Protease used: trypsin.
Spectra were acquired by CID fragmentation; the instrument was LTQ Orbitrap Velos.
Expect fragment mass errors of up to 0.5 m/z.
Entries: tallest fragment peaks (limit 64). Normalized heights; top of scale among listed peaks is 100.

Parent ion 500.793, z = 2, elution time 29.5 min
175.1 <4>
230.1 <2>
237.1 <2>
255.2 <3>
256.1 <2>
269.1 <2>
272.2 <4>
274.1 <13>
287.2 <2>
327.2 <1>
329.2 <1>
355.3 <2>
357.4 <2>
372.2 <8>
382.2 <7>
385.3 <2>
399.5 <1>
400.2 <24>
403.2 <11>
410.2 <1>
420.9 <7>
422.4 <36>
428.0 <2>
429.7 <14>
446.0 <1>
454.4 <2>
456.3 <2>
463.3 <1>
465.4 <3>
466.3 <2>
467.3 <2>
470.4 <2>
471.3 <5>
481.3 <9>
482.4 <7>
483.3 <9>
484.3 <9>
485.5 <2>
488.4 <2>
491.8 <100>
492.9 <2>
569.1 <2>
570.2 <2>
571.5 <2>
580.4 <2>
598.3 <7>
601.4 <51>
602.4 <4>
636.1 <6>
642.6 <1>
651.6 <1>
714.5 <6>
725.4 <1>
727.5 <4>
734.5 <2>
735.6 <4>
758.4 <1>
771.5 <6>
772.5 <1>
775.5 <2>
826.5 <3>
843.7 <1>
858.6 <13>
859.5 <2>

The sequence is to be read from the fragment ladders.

The precursor m/z of 500.793 at charge 2+ translates to a neutral mass of 999.571 Da.

Stepping through the y ions from the C-terminus, beginning from water plus a proton (19.018):
y1 175.1: +156.1 = R
y2 274.1: +99.0 = V
y3 403.2: +129.1 = E
y5 601.4: +198.2 = possibly P + T, or V + V (order not shown)
y6 714.5: +113.1 = L/I
y7 771.5: +57.0 = G
y8 858.6: +87.1 = S
Subtract the last y ion from the whole peptide (MH+): 142.0 = a mass that would fit A + A

Series: b; read from: N-terminus; start: a proton (1.007):
b 230.1: +229.1 = possibly D + N, or K/Q + T (order not shown)
b 287.2: +57.1 = G
b 400.2: +113.0 = L/I
b 598.3: +198.1 = possibly P + T, or V + V (order not shown)
b 727.5: +129.2 = E
b 826.5: +99.0 = V
What remains between the final b ion and the whole peptide (MH+, less water)? 156.1 = R

Reading, N- to C-terminus: (142.0 Da)SGL(198.1 Da)EVR (unresolved stretches are given as masses). L = Leu or Ile.

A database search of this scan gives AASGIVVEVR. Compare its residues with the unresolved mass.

The gap of 142.0 is AA, calculated 142.074.
The gap of 198.1 is VV, calculated 198.137.
Whole peptide: calculated 999.571 Da, measured 999.571.

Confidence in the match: 0.99
Assignments: 175.1: y1; 274.1: y2; 403.2: y3; 601.4: y5; 714.5: y6; 771.5: y7; 858.6: y8; 429.7: y8²⁺; 465.4: y9²⁺; 230.1: b3; 287.2: b4; 400.2: b5; 598.3: b7; 727.5: b8; 826.5: b9; 484.3: y4-H2O; 382.2: b5-H2O; 481.3: b6-H2O; 580.4: b7-H2O; 471.3: a6; 491.8: precursor-H2O²⁺; 485.5: y4-H2O M+1; 602.4: y5 M+1; 772.5: y7 M+1; 859.5: y8 M+1